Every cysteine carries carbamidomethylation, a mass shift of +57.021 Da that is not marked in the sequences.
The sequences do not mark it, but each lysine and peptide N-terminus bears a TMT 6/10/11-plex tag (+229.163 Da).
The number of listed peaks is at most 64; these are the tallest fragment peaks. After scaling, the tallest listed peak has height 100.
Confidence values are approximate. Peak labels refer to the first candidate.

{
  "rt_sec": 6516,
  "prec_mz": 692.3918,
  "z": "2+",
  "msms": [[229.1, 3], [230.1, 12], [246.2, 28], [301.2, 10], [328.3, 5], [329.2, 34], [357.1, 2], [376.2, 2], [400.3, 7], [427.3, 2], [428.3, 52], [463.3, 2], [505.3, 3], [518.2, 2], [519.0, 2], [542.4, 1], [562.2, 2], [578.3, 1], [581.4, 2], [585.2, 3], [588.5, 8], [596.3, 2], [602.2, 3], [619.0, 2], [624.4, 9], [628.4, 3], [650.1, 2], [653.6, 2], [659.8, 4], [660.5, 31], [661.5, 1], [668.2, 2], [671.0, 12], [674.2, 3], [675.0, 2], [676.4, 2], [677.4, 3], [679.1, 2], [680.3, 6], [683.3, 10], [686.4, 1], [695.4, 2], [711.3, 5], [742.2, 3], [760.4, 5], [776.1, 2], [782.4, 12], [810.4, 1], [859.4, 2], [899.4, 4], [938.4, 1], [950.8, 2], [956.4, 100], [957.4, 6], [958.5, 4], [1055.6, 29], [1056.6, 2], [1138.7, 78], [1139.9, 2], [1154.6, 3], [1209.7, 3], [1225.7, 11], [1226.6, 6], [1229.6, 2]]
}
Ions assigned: 246.2 is y2+ +AR, 505.3 is y5+ +SGD, 602.2 is y6+ +P, 760.4 is y8+ +AS, 859.4 is y9+ +V, 956.4 is y10+ +P, 1055.6 is y11+ +V, 329.2 is b1+ +V, 428.3 is b2+ +V, 624.4 is b4+ +PV, 695.4 is b5+ +A, 782.4 is b6+ +S, 1138.7 is b10+, 1209.7 is b11+ +A, 229.1 is y2-NH3+, 585.2 is y6-NH3+, 677.4 is b5-H2O+, 301.2 is a1+, 683.3 is parent-H2O++, 957.4 is y10+ 13C, 1056.6 is y11+ 13C
Proposed peptides:
1) VVPVASPSGDAR | 99%
PTMs: only the fixed ones; Mass error: -2.2 ppm; Explained intensity: 70%; Backbone bonds with an ion: 9 of 11; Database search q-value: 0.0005; Protein: Filamin A (Flna, A0A8I5ZV49); Location: 2322-2333; Organism: Rattus norvegicus; Precursor neutral mass: 1382.769 Da; Order not shown by the fragments: S8-D10

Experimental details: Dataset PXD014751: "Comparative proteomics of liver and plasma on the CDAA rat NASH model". Derived from Rattus norvegicus. Recorded for this sample: strain: Han Wistar (RjHan:WI); time: 12 weeks on diet; diet: CDAA and CSAA animals mixed in one TMT plex. Proteolysis: trypsin. Fragmentation: CID; instrument: Orbitrap Fusion Lumos. Low-resolution MS/MS; allow 0.5 m/z on fragment masses.